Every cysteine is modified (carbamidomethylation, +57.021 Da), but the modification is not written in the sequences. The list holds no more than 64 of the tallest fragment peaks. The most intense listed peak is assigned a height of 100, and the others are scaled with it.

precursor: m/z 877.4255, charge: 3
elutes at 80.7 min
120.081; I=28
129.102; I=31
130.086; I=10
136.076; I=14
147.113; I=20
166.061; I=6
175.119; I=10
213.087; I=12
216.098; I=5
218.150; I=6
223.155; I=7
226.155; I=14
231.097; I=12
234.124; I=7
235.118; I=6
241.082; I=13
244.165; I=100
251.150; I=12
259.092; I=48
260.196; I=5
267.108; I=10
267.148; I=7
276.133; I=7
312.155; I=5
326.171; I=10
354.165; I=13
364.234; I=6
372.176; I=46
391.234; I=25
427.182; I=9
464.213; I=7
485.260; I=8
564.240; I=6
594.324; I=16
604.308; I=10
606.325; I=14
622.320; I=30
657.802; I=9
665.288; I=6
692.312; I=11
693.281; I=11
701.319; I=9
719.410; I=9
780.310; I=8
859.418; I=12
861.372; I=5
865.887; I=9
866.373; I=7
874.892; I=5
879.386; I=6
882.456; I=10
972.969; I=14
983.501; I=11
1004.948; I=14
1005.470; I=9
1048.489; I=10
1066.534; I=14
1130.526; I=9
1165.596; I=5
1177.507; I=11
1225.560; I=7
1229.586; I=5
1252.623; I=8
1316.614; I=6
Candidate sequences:
1) EEIIHPDVDEHSVM[+15.9949]TYLSQFPK - firm
Modified residues: oxidation on M14; Theoretical neutral mass: 2629.2370 Da; Matched intensity: 72%; From protein: Filamin-B (FLNB, O75369)
Peak labels: imm F (120.08), y1-H2O (129.10), y1-NH3 (130.09), imm Y (136.08), y1 (147.11), int(PD) (213.09), int(SQ) (216.10), int(IH-CO) (223.16), y2-H2O (226.16), a2 (231.10), int(HP) (235.12), b2-H2O (241.08), y2 (244.17), int(IH) (251.15), b2 (259.09), int(EH) (267.11), int(QF) (276.13), int(PDV) (312.16), b3-H2O (354.17), int(IIH) (364.23), b3 (372.18), y3 (391.23), int(PDVD) (427.18), b4 (485.26), a5 (594.32), b5-H2O (604.31), y5 (606.33), b5 (622.32), b11++ (657.80), b12-H2O++ (692.31), int(PDVDEH) (693.28), b12++ (701.32), y6 (719.41), b15-H2O++ (865.89), b15++ (874.89), b9 (1048.49)

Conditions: The biological material was derived from Homo sapiens. Recorded for this sample: clinical group: histologically normal; time: fetal; material: liver; extract: basic reversed-phase peptide fractionation; method: basic reversed-phase fractionation, LTQ Orbitrap Elite; fraction: 33. Spectra were acquired by HCD fragmentation.